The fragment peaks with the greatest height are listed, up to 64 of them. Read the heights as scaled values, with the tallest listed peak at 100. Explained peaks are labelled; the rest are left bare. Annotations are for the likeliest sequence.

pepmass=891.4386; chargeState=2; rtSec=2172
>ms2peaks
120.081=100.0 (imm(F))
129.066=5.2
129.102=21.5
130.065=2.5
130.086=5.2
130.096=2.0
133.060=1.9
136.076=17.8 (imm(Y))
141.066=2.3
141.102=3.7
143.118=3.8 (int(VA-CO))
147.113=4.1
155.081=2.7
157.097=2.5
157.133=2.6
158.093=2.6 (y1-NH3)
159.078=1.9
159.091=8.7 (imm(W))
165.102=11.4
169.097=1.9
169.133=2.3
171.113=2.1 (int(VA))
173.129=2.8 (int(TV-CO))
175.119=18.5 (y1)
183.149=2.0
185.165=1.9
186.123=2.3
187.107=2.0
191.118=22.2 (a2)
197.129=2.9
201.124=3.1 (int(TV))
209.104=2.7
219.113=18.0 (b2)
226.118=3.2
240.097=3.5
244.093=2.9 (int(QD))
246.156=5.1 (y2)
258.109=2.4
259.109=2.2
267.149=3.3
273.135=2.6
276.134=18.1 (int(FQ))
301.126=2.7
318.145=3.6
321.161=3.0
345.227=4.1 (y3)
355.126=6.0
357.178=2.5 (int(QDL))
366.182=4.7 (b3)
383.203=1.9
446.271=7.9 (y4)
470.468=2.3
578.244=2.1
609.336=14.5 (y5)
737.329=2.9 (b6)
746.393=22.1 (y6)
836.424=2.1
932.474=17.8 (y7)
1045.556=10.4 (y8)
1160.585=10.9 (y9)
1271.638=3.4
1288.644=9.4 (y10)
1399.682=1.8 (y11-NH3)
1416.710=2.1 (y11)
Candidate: AFFQQDLWHYTVAR
Conf.: near certain, 99%
Calculated monoisotopic mass: 1780.8685 Da | Intensity explained: 72% | Stretches of unproven order: A1-F2

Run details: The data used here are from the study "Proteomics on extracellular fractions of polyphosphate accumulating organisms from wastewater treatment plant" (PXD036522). The peptides come from proteins digested with trypsin. Instrument: Q Exactive, HCD.